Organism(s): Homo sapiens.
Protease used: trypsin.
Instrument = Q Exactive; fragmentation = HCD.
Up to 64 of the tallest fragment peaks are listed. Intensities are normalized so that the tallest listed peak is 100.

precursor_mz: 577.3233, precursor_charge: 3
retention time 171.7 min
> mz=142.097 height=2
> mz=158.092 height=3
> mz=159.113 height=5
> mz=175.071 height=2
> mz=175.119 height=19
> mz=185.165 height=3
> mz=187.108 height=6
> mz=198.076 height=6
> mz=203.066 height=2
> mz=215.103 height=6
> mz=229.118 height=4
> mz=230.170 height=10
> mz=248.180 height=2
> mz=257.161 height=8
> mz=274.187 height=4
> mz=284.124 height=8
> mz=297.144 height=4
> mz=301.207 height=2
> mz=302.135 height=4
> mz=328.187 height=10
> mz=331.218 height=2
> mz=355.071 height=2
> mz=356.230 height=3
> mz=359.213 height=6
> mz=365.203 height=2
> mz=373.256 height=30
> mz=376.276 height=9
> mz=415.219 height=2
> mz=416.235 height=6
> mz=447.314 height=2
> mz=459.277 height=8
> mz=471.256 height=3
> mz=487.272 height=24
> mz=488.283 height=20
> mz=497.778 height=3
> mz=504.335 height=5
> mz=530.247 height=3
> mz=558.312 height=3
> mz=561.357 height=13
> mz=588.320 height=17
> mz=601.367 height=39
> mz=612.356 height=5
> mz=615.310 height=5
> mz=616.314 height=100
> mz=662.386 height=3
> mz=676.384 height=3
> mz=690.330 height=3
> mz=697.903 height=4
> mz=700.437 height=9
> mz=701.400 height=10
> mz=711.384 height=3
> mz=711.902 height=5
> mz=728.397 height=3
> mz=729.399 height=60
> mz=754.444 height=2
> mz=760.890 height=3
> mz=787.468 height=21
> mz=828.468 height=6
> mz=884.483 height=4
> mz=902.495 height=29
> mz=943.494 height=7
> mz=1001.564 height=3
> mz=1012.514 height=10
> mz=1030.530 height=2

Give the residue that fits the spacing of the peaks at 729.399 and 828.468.
The residue matching the gap of 99.069 is valine (V), residue mass 99.068.

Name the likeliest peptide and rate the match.
[TMT6plex]-EGAELVDSVLDVVR (confident)

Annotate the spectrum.
616.314 → b4
729.399 → b5
601.367 → y5
373.256 → y3
902.495 → y8
487.272 → b3
787.468 → y7
488.283 → y4
175.119 → y1
588.320 → a4
1012.514 → b8-H2O
230.170 → whole tag
328.187 → internal-LVD
701.400 → a5
700.437 → y6
459.277 → a3
257.161 → y2-NH3
284.124 → internal-VDS-H2O
943.494 → b7
416.235 → b2
828.468 → b6
359.213 → b1
187.108 → internal-SV
215.103 → internal-VD
159.113 → internal-SV-CO
229.118 → internal-LD
274.187 → y2
302.135 → internal-VDS
884.483 → y8-H2O
1001.564 → y9
711.384 → b5-H2O
471.256 → y4-NH3
356.230 → y3-NH3
158.092 → y1-NH3
1030.530 → b8
175.071 → internal-DS-CO
203.066 → internal-DS
331.218 → a1
415.219 → internal-LVDS

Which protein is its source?
Tubulin beta-3 chain (TUBB3, Q13509), residues 108 to 121; number of other genes with the same peptide: 4.

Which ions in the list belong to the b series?
b1, b2, b3, b4, b5, b6, b7 and b8.